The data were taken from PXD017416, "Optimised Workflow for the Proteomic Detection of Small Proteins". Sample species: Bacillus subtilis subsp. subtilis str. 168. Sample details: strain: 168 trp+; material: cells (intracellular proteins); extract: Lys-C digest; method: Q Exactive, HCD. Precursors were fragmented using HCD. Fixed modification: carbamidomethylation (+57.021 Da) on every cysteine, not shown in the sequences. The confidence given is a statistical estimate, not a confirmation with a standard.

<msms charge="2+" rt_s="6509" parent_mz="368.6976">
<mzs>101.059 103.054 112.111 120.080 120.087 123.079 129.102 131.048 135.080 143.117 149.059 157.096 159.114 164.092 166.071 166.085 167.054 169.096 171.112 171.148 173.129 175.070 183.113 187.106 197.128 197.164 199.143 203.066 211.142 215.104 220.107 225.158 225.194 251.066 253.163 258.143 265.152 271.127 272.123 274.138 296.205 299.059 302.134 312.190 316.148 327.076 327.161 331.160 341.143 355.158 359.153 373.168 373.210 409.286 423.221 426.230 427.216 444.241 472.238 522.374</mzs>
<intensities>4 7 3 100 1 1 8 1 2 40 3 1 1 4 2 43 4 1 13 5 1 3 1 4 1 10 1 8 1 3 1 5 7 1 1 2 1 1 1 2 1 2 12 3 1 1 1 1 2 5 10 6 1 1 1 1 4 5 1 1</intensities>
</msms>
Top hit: GISDVVF
Probability: 90%
Modified residues: none; Calculated mass: 735.3803 Da; Mass error: +0.5 ppm; Bond coverage: 5 of 6; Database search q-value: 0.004; Organism: Bacillus subtilis; Neutral mass: 735.381 Da
Fragment annotation: 166.09 = y1; 265.15 = y2; 171.11 = b2; 258.14 = b3; 373.17 = b4; 472.24 = b5; 355.16 = b4-H2O; 143.12 = a2; 444.24 = a5; 171.15 = int VV-CO; 175.07 = int SD-CO; 199.14 = int VV; 203.07 = int SD; 302.13 = int SDV; 316.15 = int ISD; 120.08 = imm. F